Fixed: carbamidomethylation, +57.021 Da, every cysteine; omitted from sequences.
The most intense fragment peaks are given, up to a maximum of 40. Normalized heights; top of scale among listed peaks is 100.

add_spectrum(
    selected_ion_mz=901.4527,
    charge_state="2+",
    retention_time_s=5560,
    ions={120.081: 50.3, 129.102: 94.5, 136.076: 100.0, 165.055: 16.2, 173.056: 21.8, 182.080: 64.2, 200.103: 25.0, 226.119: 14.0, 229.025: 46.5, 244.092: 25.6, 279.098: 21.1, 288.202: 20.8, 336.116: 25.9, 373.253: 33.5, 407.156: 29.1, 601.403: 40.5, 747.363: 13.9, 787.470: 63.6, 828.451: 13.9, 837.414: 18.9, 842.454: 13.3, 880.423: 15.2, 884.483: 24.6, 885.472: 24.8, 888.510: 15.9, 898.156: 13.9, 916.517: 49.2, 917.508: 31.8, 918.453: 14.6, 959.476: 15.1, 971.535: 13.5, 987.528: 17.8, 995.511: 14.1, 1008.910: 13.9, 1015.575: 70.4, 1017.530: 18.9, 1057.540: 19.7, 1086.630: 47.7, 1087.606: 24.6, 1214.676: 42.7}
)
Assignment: KVFLLGEEVAQYDGAY - probable
Modified residues: none
Explained intensity: 55%
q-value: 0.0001
From protein: Pyruvate dehydrogenase E1 component subunit beta, mitochondrial (PDHB, P11177)
Residues: 52-67
Order not shown by the fragments: K1-L5, G6-E7, Y12-A15
Annotated peaks:
- immonium F, 120.081
- immonium Y, 136.076
- DG internal, 173.056
- y1, 182.080
- AQ internal, 200.103
- DGA internal, 244.092
- YD internal, 279.098
- YDG internal, 336.116
- y4-H2O, 407.156
- b5, 601.403
- b7, 787.470
- b8, 916.517
- b9, 1015.575
- b10, 1086.630
- b11, 1214.676

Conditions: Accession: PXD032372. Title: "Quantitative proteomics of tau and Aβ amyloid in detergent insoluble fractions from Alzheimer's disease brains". organism=Homo sapiens. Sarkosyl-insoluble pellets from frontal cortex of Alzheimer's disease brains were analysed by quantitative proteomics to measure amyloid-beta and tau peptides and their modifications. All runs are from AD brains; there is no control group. The proteins underwent Lys-N digestion. The fragmentation method was HCD, and the measurements were made on Orbitrap Eclipse.